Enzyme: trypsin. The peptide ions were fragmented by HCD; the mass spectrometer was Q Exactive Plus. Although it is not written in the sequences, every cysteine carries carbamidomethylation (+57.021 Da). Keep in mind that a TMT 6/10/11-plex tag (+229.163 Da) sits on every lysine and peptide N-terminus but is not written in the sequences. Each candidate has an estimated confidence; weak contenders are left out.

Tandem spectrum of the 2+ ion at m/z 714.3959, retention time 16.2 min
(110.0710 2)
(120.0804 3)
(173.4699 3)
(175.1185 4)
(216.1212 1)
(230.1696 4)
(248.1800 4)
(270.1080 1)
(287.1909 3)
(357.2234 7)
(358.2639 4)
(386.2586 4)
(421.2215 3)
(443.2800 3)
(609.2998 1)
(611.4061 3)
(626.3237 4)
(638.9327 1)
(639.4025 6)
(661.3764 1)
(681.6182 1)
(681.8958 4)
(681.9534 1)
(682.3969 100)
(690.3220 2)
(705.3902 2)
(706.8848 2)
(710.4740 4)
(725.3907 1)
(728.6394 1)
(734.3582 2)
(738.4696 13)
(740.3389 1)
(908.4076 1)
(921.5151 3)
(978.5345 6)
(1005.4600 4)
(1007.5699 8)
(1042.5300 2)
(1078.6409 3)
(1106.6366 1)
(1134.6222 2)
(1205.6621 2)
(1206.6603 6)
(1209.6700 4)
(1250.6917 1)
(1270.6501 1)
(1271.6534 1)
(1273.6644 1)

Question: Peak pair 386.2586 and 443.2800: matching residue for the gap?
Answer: Gap of 57.0214 observed, consistent with residue mass 57.0215 for glycine (G).

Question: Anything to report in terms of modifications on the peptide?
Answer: Yes, list oxidation on M11.

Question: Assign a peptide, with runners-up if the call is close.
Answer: GVGPVVPGDVM[+15.9949]R
How sure: secure, 99%
Other possibilities: none in contention

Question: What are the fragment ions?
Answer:
- 175.12: y(1)
- 230.17: intact tag
- 270.11: internal PGD
- 287.19: b(1)
- 357.22: y(3)-64
- 358.26: a(2)
- 386.26: b(2)
- 421.22: y(3)
- 443.28: b(3)
- 611.41: a(5)
- 626.32: y(6)-64
- 639.40: b(5)
- 682.40: parent-64^2
- 690.32: y(6)
- 705.39: parent-18^2
- 710.47: a(6)
- 725.39: y(7)-64
- 738.47: b(6)
- 921.52: y(9)-64
- 978.53: y(10)-64
- 1007.57: b(9)
- 1042.53: y(10)
- 1078.64: a(10)
- 1106.64: b(10)

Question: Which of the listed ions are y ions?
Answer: y1, y3, y6 and y10.

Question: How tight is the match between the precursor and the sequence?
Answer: The calculated value is m/z 714.3975, and the resulting error is -2.3 ppm.

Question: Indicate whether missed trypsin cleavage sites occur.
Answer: The peptide contains none.